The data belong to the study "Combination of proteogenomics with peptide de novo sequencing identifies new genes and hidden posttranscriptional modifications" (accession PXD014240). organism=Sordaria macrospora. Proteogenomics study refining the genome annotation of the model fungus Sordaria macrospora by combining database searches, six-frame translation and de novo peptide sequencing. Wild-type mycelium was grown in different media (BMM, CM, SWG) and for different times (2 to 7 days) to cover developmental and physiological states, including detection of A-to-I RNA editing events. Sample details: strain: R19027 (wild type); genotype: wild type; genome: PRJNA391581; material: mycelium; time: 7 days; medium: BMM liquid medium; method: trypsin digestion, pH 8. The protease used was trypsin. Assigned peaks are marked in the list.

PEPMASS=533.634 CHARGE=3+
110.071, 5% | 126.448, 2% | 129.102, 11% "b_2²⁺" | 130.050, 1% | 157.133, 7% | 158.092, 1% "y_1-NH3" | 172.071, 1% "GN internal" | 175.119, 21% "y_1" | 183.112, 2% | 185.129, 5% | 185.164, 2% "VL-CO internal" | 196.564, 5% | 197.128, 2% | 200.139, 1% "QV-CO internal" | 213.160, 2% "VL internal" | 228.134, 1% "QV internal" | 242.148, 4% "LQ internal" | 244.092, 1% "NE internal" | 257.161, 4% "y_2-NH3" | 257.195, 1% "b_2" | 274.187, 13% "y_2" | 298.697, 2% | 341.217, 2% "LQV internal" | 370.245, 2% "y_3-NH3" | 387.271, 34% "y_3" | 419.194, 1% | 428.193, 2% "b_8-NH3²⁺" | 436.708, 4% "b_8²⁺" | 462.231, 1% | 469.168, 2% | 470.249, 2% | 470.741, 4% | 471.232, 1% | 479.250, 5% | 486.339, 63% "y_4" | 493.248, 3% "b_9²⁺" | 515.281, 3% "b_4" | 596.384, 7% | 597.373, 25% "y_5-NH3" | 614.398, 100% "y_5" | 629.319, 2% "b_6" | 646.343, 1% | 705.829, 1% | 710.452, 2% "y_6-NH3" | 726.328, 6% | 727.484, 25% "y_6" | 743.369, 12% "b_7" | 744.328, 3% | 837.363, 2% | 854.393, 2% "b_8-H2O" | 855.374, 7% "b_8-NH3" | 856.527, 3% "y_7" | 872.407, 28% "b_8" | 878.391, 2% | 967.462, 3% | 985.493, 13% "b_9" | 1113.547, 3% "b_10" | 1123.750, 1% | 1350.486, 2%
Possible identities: {"KKEEGGNELQVLVR": "confident, 99%"}
Mods: none | Molecular formula: C68H119N21O23 | Explained intensity: 84% | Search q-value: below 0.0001 | Source protein: Glycoside hydrolase family 2 protein (SMACR_00262, A0A8S9A1G0) | Observed mass: 1597.880 Da